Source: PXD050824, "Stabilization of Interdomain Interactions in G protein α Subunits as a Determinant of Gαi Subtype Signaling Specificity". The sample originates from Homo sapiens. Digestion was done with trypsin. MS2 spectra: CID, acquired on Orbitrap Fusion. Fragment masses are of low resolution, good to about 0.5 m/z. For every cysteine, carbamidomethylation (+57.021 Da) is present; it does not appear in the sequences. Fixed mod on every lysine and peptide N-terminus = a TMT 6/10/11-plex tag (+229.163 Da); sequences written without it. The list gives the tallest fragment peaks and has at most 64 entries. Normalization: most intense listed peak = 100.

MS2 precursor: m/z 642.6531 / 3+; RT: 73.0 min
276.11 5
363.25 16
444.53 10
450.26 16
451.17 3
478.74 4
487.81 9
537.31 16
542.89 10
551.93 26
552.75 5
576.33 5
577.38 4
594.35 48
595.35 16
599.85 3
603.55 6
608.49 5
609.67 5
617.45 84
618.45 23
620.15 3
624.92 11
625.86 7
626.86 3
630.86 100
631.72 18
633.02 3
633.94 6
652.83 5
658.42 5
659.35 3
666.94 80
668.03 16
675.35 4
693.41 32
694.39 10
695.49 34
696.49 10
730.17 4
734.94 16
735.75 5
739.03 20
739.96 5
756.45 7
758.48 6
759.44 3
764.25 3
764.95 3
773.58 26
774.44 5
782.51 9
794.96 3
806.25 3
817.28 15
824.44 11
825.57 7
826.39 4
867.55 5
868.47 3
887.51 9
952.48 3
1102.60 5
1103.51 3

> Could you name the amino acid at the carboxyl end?
Arginine, i.e. R.

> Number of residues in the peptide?
Residue count: 16.

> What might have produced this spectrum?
{"IEGTQESQMVGSSSTR": "99%"}

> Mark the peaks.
[(363.25, "y3"), (450.26, "y4"), (451.17, "y4 M+1"), (487.81, "b7²⁺"), (537.31, "y5"), (542.89, "b8-H2O²⁺"), (551.93, "b8²⁺"), (594.35, "y6"), (595.35, "y6 M+1"), (617.45, "b9²⁺"), (666.94, "b10²⁺"), (675.35, "y7-H2O"), (693.41, "y7"), (694.39, "y7 M+1"), (695.49, "b11²⁺"), (739.03, "b12²⁺"), (758.48, "b5"), (759.44, "b5 M+1"), (773.58, "b13-H2O²⁺"), (782.51, "b13²⁺"), (824.44, "y8"), (887.51, "b6"), (952.48, "y9"), (1102.60, "b8"), (1103.51, "b8 M+1")]